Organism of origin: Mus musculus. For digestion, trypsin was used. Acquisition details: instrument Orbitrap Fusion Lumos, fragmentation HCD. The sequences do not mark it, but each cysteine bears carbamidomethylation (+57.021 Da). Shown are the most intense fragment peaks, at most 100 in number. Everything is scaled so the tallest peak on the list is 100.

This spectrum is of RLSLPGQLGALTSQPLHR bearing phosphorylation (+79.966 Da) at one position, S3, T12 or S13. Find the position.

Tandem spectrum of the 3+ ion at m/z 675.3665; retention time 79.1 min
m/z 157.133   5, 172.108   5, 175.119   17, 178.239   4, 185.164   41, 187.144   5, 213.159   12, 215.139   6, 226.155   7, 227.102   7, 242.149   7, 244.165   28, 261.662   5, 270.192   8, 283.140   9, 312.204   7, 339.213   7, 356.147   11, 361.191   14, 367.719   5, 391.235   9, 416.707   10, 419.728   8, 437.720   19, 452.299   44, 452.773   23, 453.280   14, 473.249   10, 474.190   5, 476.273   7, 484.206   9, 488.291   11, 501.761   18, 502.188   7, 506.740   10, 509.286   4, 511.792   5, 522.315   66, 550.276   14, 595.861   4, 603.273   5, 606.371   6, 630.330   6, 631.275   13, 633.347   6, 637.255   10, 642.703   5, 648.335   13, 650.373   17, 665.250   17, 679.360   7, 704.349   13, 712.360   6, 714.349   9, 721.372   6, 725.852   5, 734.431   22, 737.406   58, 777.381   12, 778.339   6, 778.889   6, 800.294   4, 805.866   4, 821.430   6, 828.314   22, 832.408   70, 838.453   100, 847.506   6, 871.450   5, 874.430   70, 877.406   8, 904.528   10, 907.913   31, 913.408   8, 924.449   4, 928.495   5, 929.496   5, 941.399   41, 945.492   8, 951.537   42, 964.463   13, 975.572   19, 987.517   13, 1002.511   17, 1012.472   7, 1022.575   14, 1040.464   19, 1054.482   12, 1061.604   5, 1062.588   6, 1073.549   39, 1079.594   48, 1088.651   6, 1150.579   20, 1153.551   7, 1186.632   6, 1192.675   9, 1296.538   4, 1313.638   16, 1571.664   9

b7 at 832.408, y7 at 838.453 and y10 at 1079.594 can be explained by S3 but not by T12. Modification at S3 explains y6 at 737.406, b7 at 832.408 and y7 at 838.453; modification at S13 does not. Position of the modification: S3. Written out: RLS(+79.97)LPGQLGALTSQPLHR.

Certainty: confident
Marked peaks: y1 = 175.119, y4 = 522.315, y4^2 = 261.662, y5 = 650.373, y6 = 737.406, y7 = 838.453, y7^2 = 419.728, y8 = 951.537, y8^2 = 476.273, y9 = 1022.575, y9^2 = 511.792, y10 = 1079.594, y11 = 1192.675, b2 = 270.192, b4 = 550.276, b6 = 704.349, b7 = 832.408, b7^2 = 416.707, b8 = 945.492, b8^2 = 473.249, b9 = 1002.511, b9^2 = 501.761, b10 = 1073.549, b11 = 1186.632, y5-NH3 = 633.347, y7-NH3 = 821.430, b3-H3PO4 = 339.213, b4-H3PO4 = 452.299, b6-H3PO4 = 606.371, b7-H3PO4 = 734.431, b7-H3PO4^2 = 367.719, b8-H3PO4 = 847.506, b9-H3PO4 = 904.528, b9-H3PO4^2 = 452.773, b10-H3PO4 = 975.572, b10-H3PO4^2 = 488.291, b11-H3PO4 = 1088.651, prec-H3PO4^3 = 642.703, int(LT-CO) = 187.144, int(LT) = 215.139, int(QL) = 242.149, int(PGQ) = 283.140
Likely interfering peptide: VLGFCHYYLPEEQFPK, charge 3, m/z 676.33; its peaks: b2 = 213.159, y2 = 244.165, y3 = 391.235, y5 = 648.335, y6 = 777.381, y7 = 874.430, b7 = 877.406, y8 = 987.517, b8 = 1040.464, y9 = 1150.579, b9 = 1153.551, y10 = 1313.638